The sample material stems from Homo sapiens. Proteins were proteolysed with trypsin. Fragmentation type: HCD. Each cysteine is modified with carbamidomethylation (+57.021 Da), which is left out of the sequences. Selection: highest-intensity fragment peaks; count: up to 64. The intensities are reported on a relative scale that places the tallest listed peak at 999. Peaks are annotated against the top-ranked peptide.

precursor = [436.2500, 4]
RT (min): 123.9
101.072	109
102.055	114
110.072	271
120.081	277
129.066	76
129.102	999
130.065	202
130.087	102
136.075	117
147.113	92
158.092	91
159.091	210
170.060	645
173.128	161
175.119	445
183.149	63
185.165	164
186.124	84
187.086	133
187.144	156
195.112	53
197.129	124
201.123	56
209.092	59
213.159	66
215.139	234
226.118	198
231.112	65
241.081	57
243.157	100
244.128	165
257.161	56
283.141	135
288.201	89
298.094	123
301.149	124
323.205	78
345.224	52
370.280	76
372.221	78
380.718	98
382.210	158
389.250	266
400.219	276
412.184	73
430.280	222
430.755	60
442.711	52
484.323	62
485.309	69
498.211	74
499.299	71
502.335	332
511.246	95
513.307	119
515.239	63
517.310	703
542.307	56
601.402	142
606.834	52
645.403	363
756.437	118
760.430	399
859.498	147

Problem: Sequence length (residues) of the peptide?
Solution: It has 16 residues.

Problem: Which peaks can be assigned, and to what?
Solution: y1 = 175.119, y4 = 430.280, y5 = 517.310, y6 = 645.403, y6(2+) = 323.205, y7 = 760.430, y7(2+) = 380.718, y8 = 859.498, b3 = 301.149, b4 = 400.219, b5 = 513.307, y1-NH3 = 158.092, y2-NH3 = 257.161, y5-H2O = 499.299, y10-H2O(2+) = 542.307, y11-NH3(2+) = 606.834, b3-H2O = 283.141, b4-H2O = 382.210, a4 = 372.221, a5 = 485.309, internal SGV-H2O = 226.118, internal SGV = 244.128, immonium Q = 101.072, immonium E = 102.055

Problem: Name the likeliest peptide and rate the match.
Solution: N(deam)GKVIQEIVDKSGVVR (almost certain)